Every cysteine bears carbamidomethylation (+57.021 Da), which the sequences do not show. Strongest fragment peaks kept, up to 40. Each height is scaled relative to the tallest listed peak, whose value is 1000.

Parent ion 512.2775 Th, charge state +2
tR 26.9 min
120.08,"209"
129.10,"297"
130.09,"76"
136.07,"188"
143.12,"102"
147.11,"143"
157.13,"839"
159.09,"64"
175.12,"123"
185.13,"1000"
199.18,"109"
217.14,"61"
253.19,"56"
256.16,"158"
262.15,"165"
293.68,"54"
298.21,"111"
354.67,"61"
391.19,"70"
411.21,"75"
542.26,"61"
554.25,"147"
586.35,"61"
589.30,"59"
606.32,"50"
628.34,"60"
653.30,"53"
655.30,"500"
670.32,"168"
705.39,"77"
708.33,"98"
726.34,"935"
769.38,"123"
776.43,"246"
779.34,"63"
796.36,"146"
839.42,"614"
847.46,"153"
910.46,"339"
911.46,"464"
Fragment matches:
* 175.12 = y1
* 262.15 = y2
* 391.19 = y3
* 554.25 = y4
* 655.30 = y5
* 726.34 = y6
* 839.42 = y7
* 910.46 = y8
* 185.13 = b2
* 298.21 = b3
* 708.33 = y6-H2O
* 354.67 = y6-H2O++
* 411.21 = y7-H2O++
* 157.13 = a2
* 256.16 = int. AIA
* 136.07 = immonium Y
Best hit: IAIATYESR
Est. probability: 99%
Alternatives: nothing close
PTMs: none; Formula: C45H74N12O15; Error: +0.8 ppm; Explained intensity: 65%; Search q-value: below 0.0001; Source protein: PITH domain-containing protein ZK353.9 (ZK353.9, Q95ZI6); Precursor neutral mass: 1022.540 Da; Order not fixed by the main ion series: none

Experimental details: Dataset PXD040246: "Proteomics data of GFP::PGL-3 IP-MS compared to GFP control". Species sampled: Caenorhabditis elegans. Recorded for this sample: material: embryos; treatment: heat stress (26 °C); extract: GFP-Trap immunoprecipitation. Peptides were produced with trypsin as the protease. Acquired on Orbitrap Exploris 480 with HCD.